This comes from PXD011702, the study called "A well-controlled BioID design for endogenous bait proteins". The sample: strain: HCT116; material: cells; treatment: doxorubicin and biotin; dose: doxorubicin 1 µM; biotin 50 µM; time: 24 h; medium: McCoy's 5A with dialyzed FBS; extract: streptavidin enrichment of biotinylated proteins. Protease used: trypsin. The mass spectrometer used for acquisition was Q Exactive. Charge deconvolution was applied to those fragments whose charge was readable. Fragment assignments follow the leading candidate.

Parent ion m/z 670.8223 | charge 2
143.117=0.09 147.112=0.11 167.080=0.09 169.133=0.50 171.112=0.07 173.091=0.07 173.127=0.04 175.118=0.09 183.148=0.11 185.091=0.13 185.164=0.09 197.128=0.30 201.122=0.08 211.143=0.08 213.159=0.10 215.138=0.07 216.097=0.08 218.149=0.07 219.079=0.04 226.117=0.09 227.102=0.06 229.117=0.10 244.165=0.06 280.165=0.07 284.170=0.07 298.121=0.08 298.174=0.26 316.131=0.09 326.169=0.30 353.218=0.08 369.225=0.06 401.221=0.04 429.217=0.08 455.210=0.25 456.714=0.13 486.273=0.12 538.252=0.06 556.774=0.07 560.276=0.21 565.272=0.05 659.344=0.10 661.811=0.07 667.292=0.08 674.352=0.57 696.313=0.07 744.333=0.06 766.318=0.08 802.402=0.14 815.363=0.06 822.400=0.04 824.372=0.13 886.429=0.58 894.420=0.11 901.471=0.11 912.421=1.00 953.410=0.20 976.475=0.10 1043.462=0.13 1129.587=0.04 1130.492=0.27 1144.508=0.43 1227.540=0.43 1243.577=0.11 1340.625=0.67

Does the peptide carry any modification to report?
No reportable modification.

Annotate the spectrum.
147.112 = y1 +K, 284.170 = y2 +H, 744.333 = y6, 815.363 = y7 +A, 912.421 = y8 +P, 456.714 = y8^2, 1043.462 = y9 +M, 1130.492 = y10 +S, 1227.540 = y11 +P, 211.143 = b2 +LP, 298.174 = b3 +S, 429.217 = b4 +M, 894.420 = y8-H2O, 280.165 = b3-H2O, 183.148 = a2, 401.221 = a4, 661.811 = precursor-H2O^2, 1340.625 = precursor, 298.121 = internal PSM-H2O, 316.131 = internal PSM

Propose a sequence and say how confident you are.
LPSMPAAEEMHK
P(correct): 99%

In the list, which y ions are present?
y1, y2, y6, y7, y8, y9, y10 and y11.

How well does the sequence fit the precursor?
Compared with the calculated m/z (670.8205), the error amounts to +2.7 ppm.